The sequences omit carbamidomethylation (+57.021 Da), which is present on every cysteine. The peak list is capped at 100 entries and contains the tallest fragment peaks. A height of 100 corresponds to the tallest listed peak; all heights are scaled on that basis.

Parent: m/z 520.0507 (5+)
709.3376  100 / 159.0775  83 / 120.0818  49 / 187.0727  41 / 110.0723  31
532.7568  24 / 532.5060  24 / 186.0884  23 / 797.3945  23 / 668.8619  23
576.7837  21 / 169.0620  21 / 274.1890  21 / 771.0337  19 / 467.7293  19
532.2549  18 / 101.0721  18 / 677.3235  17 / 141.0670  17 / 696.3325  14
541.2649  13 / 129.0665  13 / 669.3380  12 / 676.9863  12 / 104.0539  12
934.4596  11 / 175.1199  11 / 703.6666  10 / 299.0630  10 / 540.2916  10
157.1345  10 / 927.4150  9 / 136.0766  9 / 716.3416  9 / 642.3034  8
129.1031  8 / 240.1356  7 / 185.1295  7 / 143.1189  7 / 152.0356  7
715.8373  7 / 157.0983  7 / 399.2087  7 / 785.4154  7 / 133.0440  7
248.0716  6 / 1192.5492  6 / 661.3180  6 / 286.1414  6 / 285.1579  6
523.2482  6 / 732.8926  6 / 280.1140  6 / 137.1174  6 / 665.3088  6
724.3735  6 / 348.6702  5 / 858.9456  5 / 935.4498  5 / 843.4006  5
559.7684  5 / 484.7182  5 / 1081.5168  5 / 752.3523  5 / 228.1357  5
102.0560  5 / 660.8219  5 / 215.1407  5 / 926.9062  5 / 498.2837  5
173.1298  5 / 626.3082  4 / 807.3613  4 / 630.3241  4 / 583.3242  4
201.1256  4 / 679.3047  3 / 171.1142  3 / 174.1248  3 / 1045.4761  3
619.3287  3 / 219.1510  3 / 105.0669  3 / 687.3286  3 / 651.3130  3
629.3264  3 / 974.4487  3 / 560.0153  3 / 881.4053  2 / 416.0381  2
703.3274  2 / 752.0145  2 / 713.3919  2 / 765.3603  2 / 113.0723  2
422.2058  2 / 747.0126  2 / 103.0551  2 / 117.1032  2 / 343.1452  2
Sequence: DAVGQPPRETDFMAFHQEHEVR (99%)
Mods: none
Calculated mass: 2595.1925 Da
Error: +9.5 ppm
Intensity explained: 66%
Cleavages seen: 14 of 21
Measured neutral mass: 2595.217 Da
Residues whose order the peaks leave open: D1-A2, G4-Q5, P7-D11, H19-E20
Fragment matches: y17^3+ 709.3376; a2 159.0775; F immonium 120.0818; b2 187.0727; H immonium 110.0723; y8-NH3^2+ 532.7568; internal-GQ 186.0884; y6 797.3945; y9^2+ 576.7837; b2-H2O 169.0620; y2 274.1890; y19^3+ 771.0337; y7^2+ 467.7293; y8-H2O^2+ 532.2549; Q immonium 101.0721; y16^3+ isotope 677.3235; internal-PPRETD 696.3325; y8^2+ 541.2649; y5 669.3380; y16^3+ 676.9863; M immonium 104.0539; y7 934.4596; y1 175.1199; y4 540.2916; y11^2+ isotope 716.3416; y10^2+ 642.3034; internal-VG-CO 129.1031; internal-AV-CO 143.1189; y11^2+ 715.8373; internal-VG 157.0983; b3 286.1414; internal-VGQ 285.1579; y8 1081.5168; internal-AVG 228.1357; E immonium 102.0560; internal-AV 171.1142

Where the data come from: The sample comes from Homo sapiens. The sample: extract: whole proteome; method: triplex SILAC (light/medium/heavy), basic reversed-phase fractionation, Q Exactive; silac mix: light DMSO, medium lenalidomide 1 uM, heavy lenalidomide 10 uM; fraction: 21. For digestion, trypsin was used. The spectra were recorded with HCD fragmentation.